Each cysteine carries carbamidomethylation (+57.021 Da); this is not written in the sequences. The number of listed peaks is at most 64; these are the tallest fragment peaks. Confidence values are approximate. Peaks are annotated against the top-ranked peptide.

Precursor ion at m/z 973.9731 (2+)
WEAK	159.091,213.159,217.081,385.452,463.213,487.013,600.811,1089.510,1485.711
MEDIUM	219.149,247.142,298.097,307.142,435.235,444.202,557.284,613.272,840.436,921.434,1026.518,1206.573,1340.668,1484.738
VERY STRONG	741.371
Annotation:
307.142: y2
444.202: y3
557.284: y4
741.371: y6
840.436: y7
1026.518: y8
1340.668: y11
1484.738: y13
247.142: b2
463.213: b4
921.434: b9
1206.573: b11
1089.510: b10-H2O
1485.711: b14-H2O
219.149: a2
217.081: int DT
298.097: int HC
435.235: int PSIH
159.091: immonium W
Best candidate: VFDTGSSNLWVPSIHCK
Match probability: 99%
Close rivals: none
PTMs: only the fixed ones; Monoisotopic mass: 1945.9356 Da; Share of listed intensity explained: 93%; Bond coverage: 9 of 16; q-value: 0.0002; Neutral mass: 1945.932 Da

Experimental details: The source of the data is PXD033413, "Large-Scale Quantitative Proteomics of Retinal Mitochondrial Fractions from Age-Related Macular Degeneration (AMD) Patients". This sample is of Homo sapiens origin. Recorded for this sample: material: retinal pigment epithelium, organelle-enriched fraction; clinical group: no AMD (Minnesota Grading System stage 1). Proteins were digested with trypsin. The spectra were recorded on Orbitrap Fusion Lumos.